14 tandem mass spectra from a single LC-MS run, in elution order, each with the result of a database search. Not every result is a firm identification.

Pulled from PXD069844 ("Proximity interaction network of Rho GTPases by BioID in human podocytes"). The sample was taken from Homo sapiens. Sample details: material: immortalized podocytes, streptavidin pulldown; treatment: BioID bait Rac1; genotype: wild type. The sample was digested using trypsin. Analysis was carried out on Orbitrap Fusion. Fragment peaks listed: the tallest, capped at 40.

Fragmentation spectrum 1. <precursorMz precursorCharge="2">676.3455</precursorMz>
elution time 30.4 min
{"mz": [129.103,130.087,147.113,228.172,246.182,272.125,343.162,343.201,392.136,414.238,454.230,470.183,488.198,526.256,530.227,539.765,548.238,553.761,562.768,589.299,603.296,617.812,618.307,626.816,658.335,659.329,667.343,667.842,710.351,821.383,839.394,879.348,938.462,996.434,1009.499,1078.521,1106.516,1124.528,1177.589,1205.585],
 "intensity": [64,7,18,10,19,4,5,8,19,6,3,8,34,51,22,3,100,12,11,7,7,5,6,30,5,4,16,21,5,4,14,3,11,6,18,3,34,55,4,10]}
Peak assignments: none
Candidate sequences: no reliable match

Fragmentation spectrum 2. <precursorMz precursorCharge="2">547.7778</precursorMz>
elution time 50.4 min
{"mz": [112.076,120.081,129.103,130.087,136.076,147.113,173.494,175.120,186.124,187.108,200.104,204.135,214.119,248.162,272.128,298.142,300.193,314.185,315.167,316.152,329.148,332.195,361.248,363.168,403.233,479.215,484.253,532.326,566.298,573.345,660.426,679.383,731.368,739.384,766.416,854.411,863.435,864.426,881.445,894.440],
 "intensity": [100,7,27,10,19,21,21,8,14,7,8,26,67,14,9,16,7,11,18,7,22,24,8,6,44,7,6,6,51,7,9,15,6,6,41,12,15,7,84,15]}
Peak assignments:
y1-H2O: 129.103
y1-NH3: 130.087
imm(Y): 136.076
y1: 147.113
a2: 186.124
y2-NH3: 187.108
internal AQ: 200.104
y2: 204.135
b2: 214.119
internal DSL-H2O: 298.142
y3-H2O: 314.185
y3-NH3: 315.167
internal DSL: 316.152
b3: 329.148
y3: 332.195
internal YAQ: 363.168
y4: 403.233
internal DSLY: 479.215
y5: 566.298
y6: 679.383
y7: 766.416
y8-H2O: 863.435
y8-NH3: 864.426
y8: 881.445
Candidate sequences: {"[Formyl]-GKDSLYAQGK": "low, 50%", "GK[Formyl]DSLYAQGK": "low, 40%"}
The peaks do not settle the modification site.

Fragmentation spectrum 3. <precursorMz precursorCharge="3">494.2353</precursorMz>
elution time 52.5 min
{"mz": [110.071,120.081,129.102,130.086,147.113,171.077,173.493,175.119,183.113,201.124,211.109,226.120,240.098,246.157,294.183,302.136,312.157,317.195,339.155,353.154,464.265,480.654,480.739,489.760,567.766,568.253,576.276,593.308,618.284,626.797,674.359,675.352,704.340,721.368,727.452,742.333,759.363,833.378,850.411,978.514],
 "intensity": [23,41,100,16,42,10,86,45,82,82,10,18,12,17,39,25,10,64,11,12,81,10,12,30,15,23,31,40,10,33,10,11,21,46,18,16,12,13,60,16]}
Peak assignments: none
Candidate sequences: no peptide assigned

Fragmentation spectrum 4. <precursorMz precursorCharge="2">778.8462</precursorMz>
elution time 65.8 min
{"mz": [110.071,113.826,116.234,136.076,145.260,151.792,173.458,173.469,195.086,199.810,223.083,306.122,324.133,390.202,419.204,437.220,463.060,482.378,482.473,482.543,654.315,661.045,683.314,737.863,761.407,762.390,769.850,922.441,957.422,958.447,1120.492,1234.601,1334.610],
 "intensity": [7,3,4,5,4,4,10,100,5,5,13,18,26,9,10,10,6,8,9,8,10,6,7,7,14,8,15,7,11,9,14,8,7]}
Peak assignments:
imm(H): 110.071
imm(Y): 136.076
a2: 195.086
b2: 223.083
b3-H2O: 306.122
b3: 324.133
y3: 390.202
b4-H2O: 419.204
b4: 437.220
y5: 654.315
b6-H2O: 683.314
precursor-H2O^2: 769.850
y8: 957.422
y9: 1120.492
y11: 1334.610
Candidate sequences: {"[Formyl]-GHTLYTSDYTNEK": "high, 85%"}

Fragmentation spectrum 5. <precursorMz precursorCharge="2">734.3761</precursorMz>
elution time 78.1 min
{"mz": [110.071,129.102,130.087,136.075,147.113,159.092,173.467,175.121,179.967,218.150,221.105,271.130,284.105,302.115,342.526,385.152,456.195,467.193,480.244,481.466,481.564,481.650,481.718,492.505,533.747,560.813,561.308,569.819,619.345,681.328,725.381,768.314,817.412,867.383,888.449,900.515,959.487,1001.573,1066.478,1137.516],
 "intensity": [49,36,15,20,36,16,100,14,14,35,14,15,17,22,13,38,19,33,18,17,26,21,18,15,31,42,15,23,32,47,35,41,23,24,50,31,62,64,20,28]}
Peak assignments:
imm(H): 110.071
y1-H2O: 129.102
y1-NH3: 130.087
y1: 147.113
y2: 218.150
b4: 467.193
b10^2: 533.747
y11-H2O^2: 560.813
y11-NH3^2: 561.308
y11^2: 569.819
y12^2: 619.345
precursor-H2O^2: 725.381
b7: 768.314
b8: 867.383
y9: 900.515
y10: 1001.573
b10: 1066.478
b11: 1137.516
Candidate sequences: {"S[Formyl]DVHTEAVQAALAK": "moderate, 65%", "[Formyl]-SDVHTEAVQAALAK": "very low, 15%"}
The peaks do not settle the modification site.

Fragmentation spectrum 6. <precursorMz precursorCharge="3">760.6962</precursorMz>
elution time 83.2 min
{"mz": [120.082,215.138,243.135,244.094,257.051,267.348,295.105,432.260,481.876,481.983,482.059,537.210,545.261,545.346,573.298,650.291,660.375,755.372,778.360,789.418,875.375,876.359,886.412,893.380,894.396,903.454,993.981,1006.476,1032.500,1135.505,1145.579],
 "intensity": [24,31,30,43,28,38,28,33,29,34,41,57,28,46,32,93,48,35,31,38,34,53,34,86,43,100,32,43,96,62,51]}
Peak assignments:
internal LE: 243.135
internal QD: 244.094
b2: 295.105
y3: 432.260
b4: 537.210
y4: 545.346
y9^2: 573.298
b5: 650.291
y5: 660.375
b6: 778.360
y6: 789.418
b7-H2O: 875.375
b7-NH3: 876.359
b7: 893.380
y7: 903.454
b8: 1006.476
y8: 1032.500
b9: 1135.505
y9: 1145.579
Candidate sequences: {"[Formyl]-EHQNIQDLEIENEDLKER": "moderate, 75%"}

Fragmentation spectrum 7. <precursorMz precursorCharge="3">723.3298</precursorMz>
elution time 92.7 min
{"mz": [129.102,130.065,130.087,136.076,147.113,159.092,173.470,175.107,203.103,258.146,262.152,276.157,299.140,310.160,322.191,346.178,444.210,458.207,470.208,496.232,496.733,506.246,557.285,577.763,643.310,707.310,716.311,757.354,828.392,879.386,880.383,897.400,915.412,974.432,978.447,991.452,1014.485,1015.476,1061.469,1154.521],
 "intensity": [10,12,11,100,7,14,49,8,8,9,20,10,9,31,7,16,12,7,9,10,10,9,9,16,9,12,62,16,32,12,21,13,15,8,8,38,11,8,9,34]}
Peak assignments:
y1-H2O: 129.102
y1-NH3: 130.087
imm(Y): 136.076
y1: 147.113
imm(W): 159.092
a2: 175.107
b2: 203.103
y2-H2O: 258.146
y2: 276.157
b6^2: 458.207
internal K[Biotin]D: 470.208
y8^2: 496.232
y8^2 13C: 496.733
y4: 506.246
b3: 557.285
y9^2: 577.763
y5: 643.310
y6: 757.354
y7: 828.392
b6-H2O: 897.400
b6: 915.412
y8-NH3: 974.432
y8: 991.452
b7: 1014.485
y9: 1154.521
Candidate sequences: {"TTK[Biotin]DGWVYYANHTEEK": "moderate, 75%"}

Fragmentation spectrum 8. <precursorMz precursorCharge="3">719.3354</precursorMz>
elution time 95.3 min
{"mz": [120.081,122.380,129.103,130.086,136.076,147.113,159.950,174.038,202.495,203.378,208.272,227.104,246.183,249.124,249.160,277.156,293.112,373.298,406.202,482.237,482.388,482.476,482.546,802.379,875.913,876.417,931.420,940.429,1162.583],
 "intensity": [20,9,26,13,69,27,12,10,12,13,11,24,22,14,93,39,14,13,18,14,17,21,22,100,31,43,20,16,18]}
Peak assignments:
imm(F): 120.081
y1-H2O: 129.103
y1-NH3: 130.086
imm(Y): 136.076
y1: 147.113
internal PE: 227.104
y2: 246.183
a2: 249.160
b2: 277.156
b3: 406.202
y13^2: 802.379
y14^2: 875.913
y14^2 13C: 876.417
y15-H2O^2: 931.420
y15^2: 940.429
Candidate sequences: {"IYEFPETDDEEENK[Carboxymethyl]LVK": "very low, 35%"}

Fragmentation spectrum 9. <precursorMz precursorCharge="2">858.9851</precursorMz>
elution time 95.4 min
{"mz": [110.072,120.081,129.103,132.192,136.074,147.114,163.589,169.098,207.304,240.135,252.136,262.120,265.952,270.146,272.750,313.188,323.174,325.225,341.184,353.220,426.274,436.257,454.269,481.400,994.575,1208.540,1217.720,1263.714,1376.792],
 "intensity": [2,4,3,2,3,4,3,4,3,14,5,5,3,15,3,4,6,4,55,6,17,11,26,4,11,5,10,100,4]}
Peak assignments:
internal PA: 169.098
internal PAA: 240.135
b3-H2O: 252.136
b3: 270.146
a4: 313.188
b4-H2O: 323.174
b4: 341.184
internal PAAI: 353.220
a5: 426.274
b5-H2O: 436.257
b5: 454.269
y9: 994.575
y12: 1263.714
y13: 1376.792
Candidate sequences: {"TPAAIPATPVAVS[Formyl]QPIR": "very low, 35%"}

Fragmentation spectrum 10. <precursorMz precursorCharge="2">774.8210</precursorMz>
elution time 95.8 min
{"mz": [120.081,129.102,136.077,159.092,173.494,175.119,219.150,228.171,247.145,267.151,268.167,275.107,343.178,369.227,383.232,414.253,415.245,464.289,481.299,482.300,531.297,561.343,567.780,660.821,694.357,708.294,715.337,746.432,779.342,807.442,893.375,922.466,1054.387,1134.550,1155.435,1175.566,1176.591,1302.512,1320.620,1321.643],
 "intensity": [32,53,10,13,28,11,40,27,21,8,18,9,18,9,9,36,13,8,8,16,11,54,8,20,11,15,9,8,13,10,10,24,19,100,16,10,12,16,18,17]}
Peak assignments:
imm(F): 120.081
y1-H2O: 129.102
a2: 219.150
y2-H2O: 228.171
b2: 247.145
y6: 708.294
y7: 779.342
y8: 893.375
y9: 1054.387
y10: 1155.435
y11: 1302.512
Candidate sequences: {"VFFTC[Carboxymethyl]NAC[Carboxymethyl]GES[Formyl]VK": "very low, 35%"}

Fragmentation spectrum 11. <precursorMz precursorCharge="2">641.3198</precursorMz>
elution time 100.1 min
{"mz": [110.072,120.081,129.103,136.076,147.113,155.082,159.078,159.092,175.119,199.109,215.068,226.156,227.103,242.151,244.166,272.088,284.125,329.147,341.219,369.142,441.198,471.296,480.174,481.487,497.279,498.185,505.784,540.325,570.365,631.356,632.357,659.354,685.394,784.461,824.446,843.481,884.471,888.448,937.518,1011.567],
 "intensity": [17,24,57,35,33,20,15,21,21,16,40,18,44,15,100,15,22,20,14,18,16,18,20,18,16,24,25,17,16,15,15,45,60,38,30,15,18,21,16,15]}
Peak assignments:
y1-H2O: 129.103
y1: 147.113
b2: 215.068
y2-H2O: 226.156
y2: 244.166
b3: 272.088
internal EGP: 284.125
internal DVN: 329.147
b4: 369.142
internal PEVD: 441.198
y4: 471.296
b5-H2O: 480.174
b5: 498.185
y9^2: 505.784
y5: 570.365
y6: 685.394
y7: 784.461
Candidate sequences: {"[Formyl]-GEGPEVDVNLPK": "high, 90%"}

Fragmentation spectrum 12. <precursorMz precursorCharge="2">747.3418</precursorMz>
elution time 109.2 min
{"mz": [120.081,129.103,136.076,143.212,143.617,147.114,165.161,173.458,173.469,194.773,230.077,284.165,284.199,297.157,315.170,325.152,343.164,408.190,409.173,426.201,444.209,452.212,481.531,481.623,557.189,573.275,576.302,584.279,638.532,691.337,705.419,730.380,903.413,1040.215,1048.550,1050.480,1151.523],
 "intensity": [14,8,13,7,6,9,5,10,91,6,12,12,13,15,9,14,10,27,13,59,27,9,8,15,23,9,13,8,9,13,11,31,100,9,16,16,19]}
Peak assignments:
imm(F): 120.081
y1-H2O: 129.103
y1: 147.114
b2: 230.077
a3: 315.170
b3-H2O: 325.152
b3: 343.164
b4-H2O: 426.201
b4: 444.209
y8^2: 452.212
internal PDDND: 557.189
b5-H2O: 573.275
y5: 576.302
y6: 691.337
y8: 903.413
y9: 1050.480
y10: 1151.523
Candidate sequences: {"[Formyl]-NSLTFPDDNDISK": "moderate, 75%", "NS[Formyl]LTFPDDNDISK": "very low, 10%"}
The peaks do not settle the modification site.

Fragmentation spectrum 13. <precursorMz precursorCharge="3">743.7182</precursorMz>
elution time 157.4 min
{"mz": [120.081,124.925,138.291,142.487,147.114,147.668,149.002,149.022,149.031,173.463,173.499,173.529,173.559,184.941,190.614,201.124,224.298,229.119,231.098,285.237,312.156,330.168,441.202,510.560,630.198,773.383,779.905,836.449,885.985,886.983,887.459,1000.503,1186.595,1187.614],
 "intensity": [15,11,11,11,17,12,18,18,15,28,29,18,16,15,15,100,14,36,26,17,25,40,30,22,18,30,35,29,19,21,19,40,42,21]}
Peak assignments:
y1: 147.114
a2: 201.124
b2: 229.119
internal TE: 231.098
b3-H2O: 312.156
b3: 330.168
b4-H2O: 441.202
y7: 773.383
y14^2: 779.905
y15^2: 836.449
y16^2: 885.985
y9: 1000.503
y10: 1186.595
Candidate sequences: {"DLTEVITGTLWNLSSHDSIK": "high, 90%"}

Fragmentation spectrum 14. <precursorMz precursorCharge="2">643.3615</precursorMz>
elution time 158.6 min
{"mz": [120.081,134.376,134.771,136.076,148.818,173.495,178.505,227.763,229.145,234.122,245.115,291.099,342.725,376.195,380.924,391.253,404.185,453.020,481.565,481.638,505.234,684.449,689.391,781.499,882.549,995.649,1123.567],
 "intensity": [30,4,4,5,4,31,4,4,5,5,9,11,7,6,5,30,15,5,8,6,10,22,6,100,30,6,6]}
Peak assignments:
imm(F): 120.081
b2: 291.099
y6^2: 342.725
y7^2: 391.253
b3: 404.185
b4: 505.234
y6: 684.449
y7: 781.499
y8: 882.549
Candidate sequences: {"[Formyl]-DFLTPPLLSVR": "low, 40%"}